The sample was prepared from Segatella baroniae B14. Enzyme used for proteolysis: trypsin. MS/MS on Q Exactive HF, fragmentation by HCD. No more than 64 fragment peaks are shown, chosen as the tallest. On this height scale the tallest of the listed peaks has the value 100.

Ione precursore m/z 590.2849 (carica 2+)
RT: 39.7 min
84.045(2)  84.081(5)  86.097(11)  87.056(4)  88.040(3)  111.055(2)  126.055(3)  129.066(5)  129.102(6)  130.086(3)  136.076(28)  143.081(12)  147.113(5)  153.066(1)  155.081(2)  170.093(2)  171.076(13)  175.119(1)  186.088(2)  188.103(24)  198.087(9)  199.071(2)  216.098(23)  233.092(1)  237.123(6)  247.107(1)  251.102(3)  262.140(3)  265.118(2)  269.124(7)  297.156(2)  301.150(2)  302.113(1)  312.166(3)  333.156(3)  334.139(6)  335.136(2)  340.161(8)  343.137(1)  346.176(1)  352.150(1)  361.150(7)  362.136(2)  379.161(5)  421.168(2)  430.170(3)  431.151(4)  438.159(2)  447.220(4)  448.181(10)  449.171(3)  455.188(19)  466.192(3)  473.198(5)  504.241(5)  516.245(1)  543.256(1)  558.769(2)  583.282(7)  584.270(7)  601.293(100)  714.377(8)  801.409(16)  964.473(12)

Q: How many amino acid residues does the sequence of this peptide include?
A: Length: 11 residues.

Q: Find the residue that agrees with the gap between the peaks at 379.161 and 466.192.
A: The gap equals 87.031 and corresponds to serine (S), which has a residue mass of 87.032.

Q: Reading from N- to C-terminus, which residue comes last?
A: Lysine (K)

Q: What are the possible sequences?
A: NTYSIPGNADK (confidence 0.99)

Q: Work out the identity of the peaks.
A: y1 147.113, y2 262.140, y4 447.220, y5 504.241, y6 601.293, y6²⁺ 301.150, y7 714.377, y8 801.409, y9 964.473, b2 216.098, b3 379.161, b4 466.192, y1-H2O 129.102, y1-NH3 130.086, y6-H2O 583.282, y6-NH3 584.270, b2-H2O 198.087, b2-NH3 199.071, b3-H2O 361.150, b3-NH3 362.136, b4-H2O 448.181, b4-NH3 449.171, a1 87.056, a2 188.103, PG internal 155.081, NA internal 186.088, YS-H2O internal 233.092, TY-CO internal 237.123, TY-H2O internal 247.107, YS internal 251.102, TY internal 265.118, PGN internal 269.124, TYS-H2O internal 334.139, PGNA internal 340.161, TYS internal 352.150, PGNAD internal 455.188, immonium K-NH3 84.081, immonium L/I 86.097, immonium D 88.040, immonium Y 136.076

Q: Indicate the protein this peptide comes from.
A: DUF6850 domain-containing protein (PBR_1379, D8DSX7), residues 434 to 444.

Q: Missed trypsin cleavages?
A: None were missed.